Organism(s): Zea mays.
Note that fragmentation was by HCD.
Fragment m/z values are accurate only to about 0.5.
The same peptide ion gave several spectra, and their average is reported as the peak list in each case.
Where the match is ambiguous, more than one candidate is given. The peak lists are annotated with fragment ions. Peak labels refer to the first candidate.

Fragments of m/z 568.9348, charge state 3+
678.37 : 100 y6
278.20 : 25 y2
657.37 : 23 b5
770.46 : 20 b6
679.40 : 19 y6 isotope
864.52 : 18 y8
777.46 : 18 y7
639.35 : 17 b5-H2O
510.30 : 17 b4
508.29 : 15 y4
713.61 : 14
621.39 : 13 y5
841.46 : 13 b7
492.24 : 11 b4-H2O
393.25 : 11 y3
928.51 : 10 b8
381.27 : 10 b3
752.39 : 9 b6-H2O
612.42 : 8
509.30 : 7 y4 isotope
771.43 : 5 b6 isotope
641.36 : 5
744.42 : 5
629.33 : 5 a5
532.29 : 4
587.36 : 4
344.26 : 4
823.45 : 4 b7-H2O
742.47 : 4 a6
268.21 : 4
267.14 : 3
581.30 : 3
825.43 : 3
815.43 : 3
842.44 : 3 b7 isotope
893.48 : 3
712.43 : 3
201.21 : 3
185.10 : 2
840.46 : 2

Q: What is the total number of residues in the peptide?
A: Number of residues: 15.

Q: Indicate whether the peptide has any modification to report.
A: None to report.

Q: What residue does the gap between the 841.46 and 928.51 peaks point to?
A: Spacing 87.05 -> serine (S), residue mass 87.03.

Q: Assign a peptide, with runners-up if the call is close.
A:
* ENHEFLASVGLDDMK	99%

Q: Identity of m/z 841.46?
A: The annotation at m/z 841.46 is b7, which stands for the first 7 residues (ENHEFLA), charge 1+.